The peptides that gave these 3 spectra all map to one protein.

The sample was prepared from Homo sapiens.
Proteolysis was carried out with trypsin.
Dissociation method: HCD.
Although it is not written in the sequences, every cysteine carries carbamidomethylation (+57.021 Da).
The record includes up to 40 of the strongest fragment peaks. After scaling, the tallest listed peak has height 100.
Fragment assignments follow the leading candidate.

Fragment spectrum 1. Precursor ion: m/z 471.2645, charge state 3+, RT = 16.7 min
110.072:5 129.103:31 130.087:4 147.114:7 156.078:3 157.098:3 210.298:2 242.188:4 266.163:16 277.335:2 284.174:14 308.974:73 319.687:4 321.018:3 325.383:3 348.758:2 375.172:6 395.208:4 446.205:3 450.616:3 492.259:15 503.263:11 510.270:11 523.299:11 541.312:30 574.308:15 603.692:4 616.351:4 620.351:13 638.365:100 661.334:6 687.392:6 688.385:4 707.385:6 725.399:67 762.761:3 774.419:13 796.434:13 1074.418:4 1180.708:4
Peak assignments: 147.114 y(1)+ +K; 284.174 y(2)+ +H; 541.312 y(5)+ +GTV; 638.365 y(6)+ +P; 319.687 y(6)++; 725.399 y(7)+ +S; 796.434 y(8)+ +A; 242.188 b(2)+ +LK; 503.263 b(4)+ +M(+15.99)N; 616.351 b(5)+ +I; 687.392 b(6)+ +A; 774.419 b(7)+ +S; 129.103 y(1)-H2O+; 130.087 y(1)-NH3+; 266.163 y(2)-H2O+; 523.299 y(5)-H2O+; 620.351 y(6)-H2O+; 707.385 y(7)-H2O+; 375.172 M(+15.99)NI internal; 395.208 GTVH internal; 492.259 PGTVH internal; 110.072 imm H
Candidates, best first:
#1 LKM(+15.99)NIASPGTVHK (99%)

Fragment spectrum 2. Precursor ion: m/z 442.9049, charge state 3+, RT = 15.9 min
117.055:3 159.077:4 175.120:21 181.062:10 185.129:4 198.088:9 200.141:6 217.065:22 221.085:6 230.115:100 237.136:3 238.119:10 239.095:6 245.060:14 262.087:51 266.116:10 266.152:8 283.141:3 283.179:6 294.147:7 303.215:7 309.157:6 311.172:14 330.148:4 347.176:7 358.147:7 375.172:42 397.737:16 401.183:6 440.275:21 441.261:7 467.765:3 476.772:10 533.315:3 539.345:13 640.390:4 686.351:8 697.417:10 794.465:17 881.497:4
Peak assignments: 175.120 y(1)+ +R; 303.215 y(2)+ +K; 440.275 y(3)+ +H; 539.345 y(4)+ +V; 640.390 y(5)+ +T; 697.417 y(6)+ +G; 794.465 y(7)+ +P; 397.737 y(7)++; 881.497 y(8)+ +S; 476.772 y(9)++ +A; 533.315 y(10)++ +I; 262.087 b(2)+ +M(+15.99)N; 375.172 b(3)+ +I; 467.765 y(9)-H2O++; 198.088 b(2)-CH4SO+; 245.060 b(2)-NH3+; 311.172 b(3)-CH4SO+; 358.147 b(3)-NH3+; 347.176 a(3)+; 159.077 AS internal; 185.129 IA internal; 237.136 VH internal
Candidates, best first:
#1 M(+15.99)NIASPGTVHKR (99%)

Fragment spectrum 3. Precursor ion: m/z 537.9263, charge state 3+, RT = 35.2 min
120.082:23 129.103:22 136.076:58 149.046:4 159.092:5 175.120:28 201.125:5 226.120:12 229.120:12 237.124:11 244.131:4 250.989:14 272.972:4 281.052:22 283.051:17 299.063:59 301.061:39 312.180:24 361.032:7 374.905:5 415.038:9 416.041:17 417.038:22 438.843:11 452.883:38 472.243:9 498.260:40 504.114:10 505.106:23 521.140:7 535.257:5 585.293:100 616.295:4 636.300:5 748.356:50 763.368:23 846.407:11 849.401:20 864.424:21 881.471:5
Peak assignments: 175.120 y(1)+ +R; 312.180 y(2)+ +H; 498.260 y(3)+ +W; 585.293 y(4)+ +S; 748.356 y(5)+ +Y; 849.401 y(6)+ +T; 229.120 b(2)+ +LD; 472.243 b(4)+ +KD; 616.295 b(6)+ +SG; 763.368 b(7)+ +F; 846.407 b(8)-H2O+; 201.125 a(2)+; 244.131 DK internal; 120.082 imm F; 136.076 imm Y; 159.092 imm W
Candidates, best first:
#1 LDKDSGFTYSWHR (99%)

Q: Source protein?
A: SNF-related serine/threonine-protein kinase (SNRK, Q9NRH2).

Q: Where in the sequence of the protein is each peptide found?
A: LKMNIASPGTVHK (512-524), MNIASPGTVHKR (514-525), LDKDSGFTYSWHR (554-566).

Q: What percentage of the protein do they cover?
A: They account for 27 of the protein's 765 residues (4%).